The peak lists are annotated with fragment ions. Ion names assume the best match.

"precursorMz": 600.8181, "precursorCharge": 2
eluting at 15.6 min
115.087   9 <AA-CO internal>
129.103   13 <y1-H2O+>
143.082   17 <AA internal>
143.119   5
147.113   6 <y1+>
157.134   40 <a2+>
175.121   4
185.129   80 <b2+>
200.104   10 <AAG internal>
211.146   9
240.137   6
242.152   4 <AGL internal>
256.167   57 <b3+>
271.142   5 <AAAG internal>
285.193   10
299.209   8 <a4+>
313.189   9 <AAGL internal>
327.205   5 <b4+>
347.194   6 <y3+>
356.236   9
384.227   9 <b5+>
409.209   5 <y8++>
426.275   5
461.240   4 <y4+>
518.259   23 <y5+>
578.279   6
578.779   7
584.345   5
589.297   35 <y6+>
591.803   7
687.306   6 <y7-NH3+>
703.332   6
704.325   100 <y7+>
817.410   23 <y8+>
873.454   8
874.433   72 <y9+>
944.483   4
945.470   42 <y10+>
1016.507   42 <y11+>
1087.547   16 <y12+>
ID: LAAAGLN[+0.9840]AGNAEK (99%)
PTMs: deamidation on N7
Formula: C50H85N15O19
Theoretical neutral mass: 1199.6146 Da
Precursor mass error: +5.9 ppm
Matched intensity: 88%
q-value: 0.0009
Neutral mass: 1199.622 Da
Stretches of unproven order: A11-E12

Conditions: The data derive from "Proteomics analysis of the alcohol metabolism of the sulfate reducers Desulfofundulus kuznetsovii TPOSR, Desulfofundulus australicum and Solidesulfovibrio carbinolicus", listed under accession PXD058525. Recorded for this sample: material: cells; genotype: wild type; treatment: electron donor: methanol; dose: 20 mM; medium: sulfate basal medium with cobalt and vitamin B12; time: mid-exponential phase. Cleavage enzyme: trypsin. Which instrument and fragmentation? Orbitrap Exploris 480 and HCD.